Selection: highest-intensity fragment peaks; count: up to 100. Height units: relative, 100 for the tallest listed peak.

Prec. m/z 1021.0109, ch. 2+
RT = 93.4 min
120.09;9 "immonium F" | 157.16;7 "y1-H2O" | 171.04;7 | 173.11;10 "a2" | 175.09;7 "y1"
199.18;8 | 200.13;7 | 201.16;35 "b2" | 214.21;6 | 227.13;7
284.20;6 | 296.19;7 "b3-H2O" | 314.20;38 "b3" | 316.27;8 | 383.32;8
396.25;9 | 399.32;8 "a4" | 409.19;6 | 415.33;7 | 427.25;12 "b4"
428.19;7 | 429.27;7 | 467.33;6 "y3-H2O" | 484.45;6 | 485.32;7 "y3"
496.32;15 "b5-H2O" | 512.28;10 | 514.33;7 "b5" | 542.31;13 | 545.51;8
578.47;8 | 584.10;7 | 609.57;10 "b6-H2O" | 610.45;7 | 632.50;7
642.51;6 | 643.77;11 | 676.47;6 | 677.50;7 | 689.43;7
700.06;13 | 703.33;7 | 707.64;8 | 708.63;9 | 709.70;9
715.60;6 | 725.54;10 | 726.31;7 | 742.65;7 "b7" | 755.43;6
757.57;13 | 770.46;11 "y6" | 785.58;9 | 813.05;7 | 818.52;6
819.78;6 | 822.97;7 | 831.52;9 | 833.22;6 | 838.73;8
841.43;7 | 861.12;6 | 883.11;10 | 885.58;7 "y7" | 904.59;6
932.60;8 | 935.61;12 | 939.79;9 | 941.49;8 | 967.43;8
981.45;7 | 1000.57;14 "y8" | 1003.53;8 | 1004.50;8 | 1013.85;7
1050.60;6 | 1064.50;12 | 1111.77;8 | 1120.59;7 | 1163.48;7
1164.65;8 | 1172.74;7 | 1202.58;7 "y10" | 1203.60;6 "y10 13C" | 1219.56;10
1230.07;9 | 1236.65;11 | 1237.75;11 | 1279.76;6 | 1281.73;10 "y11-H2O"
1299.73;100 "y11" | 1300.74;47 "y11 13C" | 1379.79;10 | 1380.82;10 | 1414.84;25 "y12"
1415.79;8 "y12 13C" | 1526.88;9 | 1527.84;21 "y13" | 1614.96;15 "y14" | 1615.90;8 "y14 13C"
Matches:
#1 TVLLSLDPSDDDSVVFYR | firm
Mods: none
Elemental formula: C91H141N21O32
Precursor error: +1.0 ppm
Explained intensity: 45%
Backbone bonds with an ion: 12 of 17
Measured neutral mass: 2040.007 Da
Order not shown by the fragments: T1-V2, S9-D10, S13-V15, F16-Y17

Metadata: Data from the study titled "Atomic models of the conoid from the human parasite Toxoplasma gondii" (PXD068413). The material is from Toxoplasma gondii. Proteins were cut into peptides with trypsin. The instrument was Orbitrap Eclipse. Fragment masses are of low resolution, good to about 0.5 m/z.